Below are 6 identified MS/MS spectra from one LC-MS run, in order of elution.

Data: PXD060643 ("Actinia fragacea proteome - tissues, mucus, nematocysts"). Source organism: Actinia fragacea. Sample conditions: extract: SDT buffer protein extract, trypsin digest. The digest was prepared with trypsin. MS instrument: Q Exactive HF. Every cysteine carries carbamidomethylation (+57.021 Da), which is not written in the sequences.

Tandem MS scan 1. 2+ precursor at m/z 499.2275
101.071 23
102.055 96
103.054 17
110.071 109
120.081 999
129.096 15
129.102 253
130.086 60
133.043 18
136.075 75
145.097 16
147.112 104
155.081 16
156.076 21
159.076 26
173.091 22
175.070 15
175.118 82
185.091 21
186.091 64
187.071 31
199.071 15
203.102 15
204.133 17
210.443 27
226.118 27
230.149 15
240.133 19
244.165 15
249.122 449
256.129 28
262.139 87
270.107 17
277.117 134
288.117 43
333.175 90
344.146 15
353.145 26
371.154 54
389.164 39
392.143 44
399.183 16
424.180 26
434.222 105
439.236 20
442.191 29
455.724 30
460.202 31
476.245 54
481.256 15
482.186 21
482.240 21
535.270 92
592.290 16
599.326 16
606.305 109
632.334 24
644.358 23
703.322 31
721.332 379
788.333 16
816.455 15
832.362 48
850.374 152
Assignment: FEDATTADK
Confidence: confident, 99%
Other candidates: -
Calculated mass: 996.4400 Da | Matched intensity: 76% | Protein match: alpha-L-fucosidase (LOC116289591, A0A6P8HA12)
What each peak is:
  102.055 imm(E)
  120.081 imm(F)
  129.102 y1-H2O
  130.086 y1-NH3
  145.097 AT-CO internal
  147.112 y1
  155.081 AT-H2O internal
  159.076 DA-CO internal
  173.091 AT internal
  185.091 TT-H2O internal
  187.071 DA internal
  203.102 TT internal
  249.122 a2
  262.139 y2
  270.107 DAT-H2O internal
  277.117 b2
  288.117 DAT internal
  333.175 y3
  389.164 DATT internal
  392.143 b3
  434.222 y4
  535.270 y5
  606.305 y6
  703.322 y7-H2O
  721.332 y7
  832.362 y8-H2O
  850.374 y8

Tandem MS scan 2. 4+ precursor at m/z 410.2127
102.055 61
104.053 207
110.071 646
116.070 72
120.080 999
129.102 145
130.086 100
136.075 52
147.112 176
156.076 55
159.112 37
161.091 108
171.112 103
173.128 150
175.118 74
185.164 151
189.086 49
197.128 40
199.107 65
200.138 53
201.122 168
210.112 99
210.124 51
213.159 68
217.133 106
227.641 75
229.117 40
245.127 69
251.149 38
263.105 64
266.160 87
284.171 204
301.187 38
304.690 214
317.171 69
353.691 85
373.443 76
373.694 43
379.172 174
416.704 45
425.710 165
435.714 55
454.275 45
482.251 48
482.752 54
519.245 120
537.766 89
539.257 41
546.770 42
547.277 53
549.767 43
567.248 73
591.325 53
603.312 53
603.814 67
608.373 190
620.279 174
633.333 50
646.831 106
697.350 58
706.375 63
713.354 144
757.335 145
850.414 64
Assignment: FPTSLELHGSDAVHK
Confidence: confident, 99%
Other candidates: -
Calculated mass: 1636.8209 Da | Matched intensity: 63% | Protein match: Mitochondrial enolase superfamily member 1 (LOC116297186, A0A6P8HXY0)
What each peak is:
  102.055 imm(E)
  110.071 imm(H)
  120.080 imm(F)
  129.102 y1-H2O
  130.086 y1-NH3
  147.112 y1
  161.091 TS-CO internal
  171.112 AV internal
  173.128 SL-CO internal
  189.086 TS internal
  199.107 PT internal
  201.122 SL internal
  217.133 a2
  227.641 y4²⁺
  245.127 b2
  251.149 LH internal
  266.160 y2-H2O
  284.171 y2
  373.443 y14⁴⁺
  373.694 y14⁴⁺+i
  416.704 y8-H2O²⁺
  425.710 y8²⁺
  454.275 y4
  482.251 y9²⁺
  482.752 y9²⁺+i
  537.766 y10-H2O²⁺
  546.770 y10²⁺
  547.277 y10²⁺+i
  603.312 y11²⁺
  603.814 y11²⁺+i
  646.831 y12²⁺
  697.350 y13²⁺
  713.354 y7
  850.414 y8

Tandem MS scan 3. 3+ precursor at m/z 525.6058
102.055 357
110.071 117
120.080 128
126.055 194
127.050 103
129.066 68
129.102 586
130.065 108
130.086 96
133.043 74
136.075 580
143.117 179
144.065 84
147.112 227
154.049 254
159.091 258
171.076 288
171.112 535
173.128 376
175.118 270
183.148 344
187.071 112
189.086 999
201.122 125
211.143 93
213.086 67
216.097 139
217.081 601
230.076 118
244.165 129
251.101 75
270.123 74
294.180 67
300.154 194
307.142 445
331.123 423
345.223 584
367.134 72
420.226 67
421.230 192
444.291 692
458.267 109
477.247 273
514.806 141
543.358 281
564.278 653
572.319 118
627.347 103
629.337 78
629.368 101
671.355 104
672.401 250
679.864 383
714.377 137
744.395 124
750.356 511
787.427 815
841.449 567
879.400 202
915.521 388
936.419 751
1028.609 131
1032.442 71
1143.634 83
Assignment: SETNDLKDEVVGLR
Confidence: confident, 99%
Other candidates: -
Calculated mass: 1573.7948 Da | Matched intensity: 41% | Protein match: Major antigen-like (LOC116302482, A0A6P8ILJ0)
What each peak is:
  102.055 imm(E)
  175.118 y1
  189.086 a2
  217.081 b2
  331.123 TND internal
  345.223 y3
  444.291 y4
  458.267 y8²⁺
  514.806 y9²⁺
  543.358 y5
  572.319 y10²⁺
  629.337 y11²⁺
  671.355 y12-NH3²⁺
  672.401 y6
  679.864 y12²⁺
  787.427 y7
  915.521 y8
  1028.609 y9
  1032.442 b9
  1143.634 y10

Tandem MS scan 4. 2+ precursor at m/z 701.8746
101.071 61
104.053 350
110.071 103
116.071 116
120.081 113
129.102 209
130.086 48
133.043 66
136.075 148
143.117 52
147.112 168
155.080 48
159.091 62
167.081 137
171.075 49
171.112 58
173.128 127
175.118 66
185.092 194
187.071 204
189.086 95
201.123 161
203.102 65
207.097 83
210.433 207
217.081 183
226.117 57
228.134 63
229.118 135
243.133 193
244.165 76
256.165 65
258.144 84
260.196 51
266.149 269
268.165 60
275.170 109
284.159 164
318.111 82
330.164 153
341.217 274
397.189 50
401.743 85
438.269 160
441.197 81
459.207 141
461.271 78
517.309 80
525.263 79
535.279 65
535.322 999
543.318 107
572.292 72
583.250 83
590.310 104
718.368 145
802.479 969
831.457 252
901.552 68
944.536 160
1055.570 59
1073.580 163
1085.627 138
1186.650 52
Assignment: TDLELLQESVQK
Confidence: confident, 99%
Other candidates: -
Calculated mass: 1401.7351 Da | Matched intensity: 26% | Protein match: Uncharacterized protein LOC116287027 (LOC116287027, A0A6P8H1H7)
What each peak is:
  101.071 imm(Q)
  129.102 y1-H2O
  130.086 y1-NH3
  147.112 y1
  189.086 a2
  217.081 b2
  258.144 y2-NH3
  275.170 y2
  330.164 b3
  441.197 b4-H2O
  459.207 b4
  461.271 y4
  572.292 b5
  590.310 y5
  718.368 y6
  831.457 y7
  944.536 y8
  1055.570 y9-H2O
  1073.580 y9

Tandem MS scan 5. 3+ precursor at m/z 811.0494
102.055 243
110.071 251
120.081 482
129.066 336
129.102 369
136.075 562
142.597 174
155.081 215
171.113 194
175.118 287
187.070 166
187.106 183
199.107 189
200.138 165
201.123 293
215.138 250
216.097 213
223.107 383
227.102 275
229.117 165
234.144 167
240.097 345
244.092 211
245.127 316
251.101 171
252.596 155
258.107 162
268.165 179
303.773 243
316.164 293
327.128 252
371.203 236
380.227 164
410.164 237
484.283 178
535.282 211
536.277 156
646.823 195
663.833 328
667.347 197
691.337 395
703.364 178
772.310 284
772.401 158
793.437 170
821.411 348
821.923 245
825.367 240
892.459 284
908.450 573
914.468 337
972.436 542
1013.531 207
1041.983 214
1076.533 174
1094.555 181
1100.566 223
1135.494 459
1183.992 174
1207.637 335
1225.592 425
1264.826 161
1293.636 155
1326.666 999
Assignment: EQSTENTPFAPESVDMAIIHSK
Confidence: fairly confident, 90%
Other candidates: -
Calculated mass: 2430.1373 Da | Matched intensity: 33% | Protein match: Ubiquitin-associated protein 2-like isoform X1 (LOC116294621, A0A6P8HP15)
What each peak is:
  102.055 a1
  110.071 imm(H)
  120.081 imm(F)
  129.102 y1-H2O
  234.144 y2
  240.097 b2-H2O
  258.107 b2
  316.164 PFA internal
  327.128 b3-H2O
  371.203 y3
  484.283 y4
  663.833 y12²⁺
  772.310 b7-H2O
  821.411 y15²⁺
  914.468 y8
  1013.531 y9
  1100.566 y10
  1326.666 y12

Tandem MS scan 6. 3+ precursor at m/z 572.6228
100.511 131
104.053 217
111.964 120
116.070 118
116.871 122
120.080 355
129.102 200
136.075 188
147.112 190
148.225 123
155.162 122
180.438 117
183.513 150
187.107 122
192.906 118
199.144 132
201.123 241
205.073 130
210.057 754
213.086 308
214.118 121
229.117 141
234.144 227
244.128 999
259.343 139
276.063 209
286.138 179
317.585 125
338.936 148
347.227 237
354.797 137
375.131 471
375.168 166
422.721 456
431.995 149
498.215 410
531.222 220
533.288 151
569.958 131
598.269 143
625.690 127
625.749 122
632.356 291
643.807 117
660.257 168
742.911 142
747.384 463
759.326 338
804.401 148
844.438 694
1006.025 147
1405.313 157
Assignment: VCDVGLDIPDVADISK
Confidence: confident, 99%
Other candidates: -
Calculated mass: 1714.8448 Da | Matched intensity: 38% | Protein match: Filamin-A-like (LOC116305872, A0A6P8IWE9)
What each peak is:
  129.102 y1-H2O
  147.112 y1
  234.144 y2
  286.138 GLD internal
  347.227 y3
  375.131 b3
  422.721 y8²⁺
  498.215 PDVAD internal
  531.222 b5
  533.288 y5
  632.356 y6
  747.384 y7
  759.326 b7
  844.438 y8